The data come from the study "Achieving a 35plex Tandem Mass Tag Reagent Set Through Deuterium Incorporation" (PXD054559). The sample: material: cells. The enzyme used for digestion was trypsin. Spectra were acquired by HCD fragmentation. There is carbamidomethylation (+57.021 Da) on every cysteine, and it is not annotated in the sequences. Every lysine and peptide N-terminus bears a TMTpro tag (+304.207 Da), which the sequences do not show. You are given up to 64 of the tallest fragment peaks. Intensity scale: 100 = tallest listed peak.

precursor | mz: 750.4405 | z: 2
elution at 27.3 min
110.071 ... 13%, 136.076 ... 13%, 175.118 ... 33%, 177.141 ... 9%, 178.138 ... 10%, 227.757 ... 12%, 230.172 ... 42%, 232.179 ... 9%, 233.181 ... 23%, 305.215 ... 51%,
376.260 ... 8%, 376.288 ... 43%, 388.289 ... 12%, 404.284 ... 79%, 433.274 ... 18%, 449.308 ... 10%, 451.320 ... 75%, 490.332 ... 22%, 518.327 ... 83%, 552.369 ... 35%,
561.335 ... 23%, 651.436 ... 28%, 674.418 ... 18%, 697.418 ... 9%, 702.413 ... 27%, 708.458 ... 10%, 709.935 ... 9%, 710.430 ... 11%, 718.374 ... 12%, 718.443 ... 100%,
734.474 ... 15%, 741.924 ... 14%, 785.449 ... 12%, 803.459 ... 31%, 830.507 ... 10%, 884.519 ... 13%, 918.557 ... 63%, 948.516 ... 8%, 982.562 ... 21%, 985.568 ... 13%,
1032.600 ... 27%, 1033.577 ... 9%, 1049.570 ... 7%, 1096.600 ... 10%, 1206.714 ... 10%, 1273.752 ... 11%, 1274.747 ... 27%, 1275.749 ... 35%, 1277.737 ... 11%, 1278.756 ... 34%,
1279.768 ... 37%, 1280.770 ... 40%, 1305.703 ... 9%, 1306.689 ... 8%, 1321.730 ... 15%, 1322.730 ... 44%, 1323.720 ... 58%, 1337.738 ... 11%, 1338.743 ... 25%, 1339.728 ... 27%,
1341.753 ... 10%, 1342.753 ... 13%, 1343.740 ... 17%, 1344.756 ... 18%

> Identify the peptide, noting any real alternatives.
VNPSM[+15.9949]VTK
Confidence: 0.99
Alternative assignments: -

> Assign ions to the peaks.
p-64^2 718.44, b2 518.33, b1 404.28, y1 451.32, y6-64 918.56, intact tag 305.22, a1 376.29, y2 552.37, y3 651.44, b4 702.41, y7-64 1032.60, a2 490.33, y6 982.56, a4 674.42, y4-64 734.47, p-17^2 741.92, b7-64 985.57, b6-64 884.52, b5-64 785.45, y7 1096.60, b6 948.52, b7 1049.57